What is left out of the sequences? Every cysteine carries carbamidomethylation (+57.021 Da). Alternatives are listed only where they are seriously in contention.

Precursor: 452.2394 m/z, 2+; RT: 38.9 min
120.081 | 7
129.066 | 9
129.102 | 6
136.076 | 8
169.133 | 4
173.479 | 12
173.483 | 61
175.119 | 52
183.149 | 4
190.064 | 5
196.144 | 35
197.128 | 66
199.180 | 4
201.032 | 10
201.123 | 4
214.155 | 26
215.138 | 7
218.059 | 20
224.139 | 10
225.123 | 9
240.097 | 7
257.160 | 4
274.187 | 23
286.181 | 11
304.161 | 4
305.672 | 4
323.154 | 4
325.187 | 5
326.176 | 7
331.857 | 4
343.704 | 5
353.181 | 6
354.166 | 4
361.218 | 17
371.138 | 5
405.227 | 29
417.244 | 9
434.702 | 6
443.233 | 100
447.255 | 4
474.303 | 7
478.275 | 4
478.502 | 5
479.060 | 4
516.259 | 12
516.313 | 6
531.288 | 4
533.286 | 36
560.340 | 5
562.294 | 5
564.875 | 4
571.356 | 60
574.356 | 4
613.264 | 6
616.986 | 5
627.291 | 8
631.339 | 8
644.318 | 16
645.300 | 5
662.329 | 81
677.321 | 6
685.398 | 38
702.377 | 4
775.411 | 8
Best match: QIEQMVR
Confidence: very strong
Modifications: none; Calculated monoisotopic mass: 902.4644 Da; Explained intensity: 45%; Precursor neutral mass: 902.464 Da; Order not fixed by the main ion series: none
Peak assignments: {"prec-H2O++": 443.23, "y5": 662.33, "y1": 175.12, "y4": 533.29, "y3": 405.23, "a2": 214.16, "y2": 274.19, "y5-H2O": 644.32, "y4-NH3": 516.26, "b2-H2O": 224.14, "b2-NH3": 225.12, "y6": 775.41, "b3-H2O": 353.18, "b5-NH3": 613.26, "y5-NH3": 645.30, "b3-NH3": 354.17, "y5-NH3++": 323.15, "y2-NH3": 257.16}
Likely interfering peptide: GCNPISVR, 2+, precursor 451.73. Ions: b2 218.06, y3 361.22, y4 474.30, y5 571.36, y6 685.40

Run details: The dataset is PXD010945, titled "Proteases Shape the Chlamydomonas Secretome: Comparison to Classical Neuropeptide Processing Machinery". The specimen is from Chlamydomonas reinhardtii. Peptides were produced with trypsin as the protease. MS instrument: Orbitrap Fusion | fragmentation: HCD.